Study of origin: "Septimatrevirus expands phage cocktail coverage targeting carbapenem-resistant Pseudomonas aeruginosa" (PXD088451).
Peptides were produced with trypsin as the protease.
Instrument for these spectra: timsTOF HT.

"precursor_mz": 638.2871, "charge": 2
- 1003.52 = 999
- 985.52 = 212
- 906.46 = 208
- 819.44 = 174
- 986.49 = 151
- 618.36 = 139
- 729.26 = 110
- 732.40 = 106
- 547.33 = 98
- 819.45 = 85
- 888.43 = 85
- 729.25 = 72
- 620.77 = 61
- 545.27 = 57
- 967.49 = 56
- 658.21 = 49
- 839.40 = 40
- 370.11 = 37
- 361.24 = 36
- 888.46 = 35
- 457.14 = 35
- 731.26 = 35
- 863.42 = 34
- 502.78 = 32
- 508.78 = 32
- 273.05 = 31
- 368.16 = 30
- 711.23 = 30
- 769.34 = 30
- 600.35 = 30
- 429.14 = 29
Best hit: C(+39.99)EPSSNAWTLK (favoured)
Peak labels:
b2	273.05
y3	361.24
b3	370.11
a4	429.14
b4	457.14
y4	547.33
y5-18	600.35
y5	618.36
b6	658.21
b7-18	711.23
b7	729.25
y6	732.40
y7	819.44
y8-18	888.46
y8	906.46
y9-18	985.52
y9-17	986.49
y9	1003.52